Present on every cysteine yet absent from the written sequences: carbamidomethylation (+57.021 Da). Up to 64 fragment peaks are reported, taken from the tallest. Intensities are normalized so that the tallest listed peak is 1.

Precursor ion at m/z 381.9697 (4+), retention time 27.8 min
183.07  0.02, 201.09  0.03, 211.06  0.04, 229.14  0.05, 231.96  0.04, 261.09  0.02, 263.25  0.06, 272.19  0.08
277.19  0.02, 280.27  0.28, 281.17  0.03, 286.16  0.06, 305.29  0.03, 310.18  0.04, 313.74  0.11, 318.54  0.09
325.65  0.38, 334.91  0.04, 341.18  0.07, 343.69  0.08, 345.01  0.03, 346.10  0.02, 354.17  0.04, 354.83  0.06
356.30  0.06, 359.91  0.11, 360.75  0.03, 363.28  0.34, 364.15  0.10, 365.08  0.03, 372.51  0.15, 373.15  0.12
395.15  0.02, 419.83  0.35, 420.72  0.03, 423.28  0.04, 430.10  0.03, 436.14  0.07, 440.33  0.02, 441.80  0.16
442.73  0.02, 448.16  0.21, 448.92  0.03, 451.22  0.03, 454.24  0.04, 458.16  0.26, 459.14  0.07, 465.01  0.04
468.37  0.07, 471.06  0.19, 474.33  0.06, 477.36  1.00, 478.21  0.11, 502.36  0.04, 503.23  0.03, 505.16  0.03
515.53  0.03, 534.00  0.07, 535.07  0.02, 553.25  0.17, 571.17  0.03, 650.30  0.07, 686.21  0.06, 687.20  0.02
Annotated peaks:
y8++ 477.36
y7++ 419.83
y6++ 363.28
y7+++ 280.27
b4 458.16
y12+++ 471.06
y5++ 313.74
y8+++ 318.54
b4 isotope 459.14
b2 201.09
Likeliest peptide: LSQELDLVSHKVR via the M+1 peak, 0.99
Modified residues: none; Calculated monoisotopic mass: 1522.8467 Da; Matched intensity: 45%; Bond coverage: 7 of 12; Observed mass: 1523.850 Da (M+1 peak)

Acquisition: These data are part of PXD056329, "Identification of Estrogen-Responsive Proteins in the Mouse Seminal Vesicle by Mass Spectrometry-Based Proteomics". Source species: Mus musculus. Sample conditions: strain: CD-1; material: seminal vesicle; health: orchidectomized; treatment: vehicle (corn oil); time: 5 days daily injection, 24 h after last dose. The protease used was trypsin. MS used: LTQ Orbitrap Velos. The fragment scans are low resolution (about ±0.5 m/z).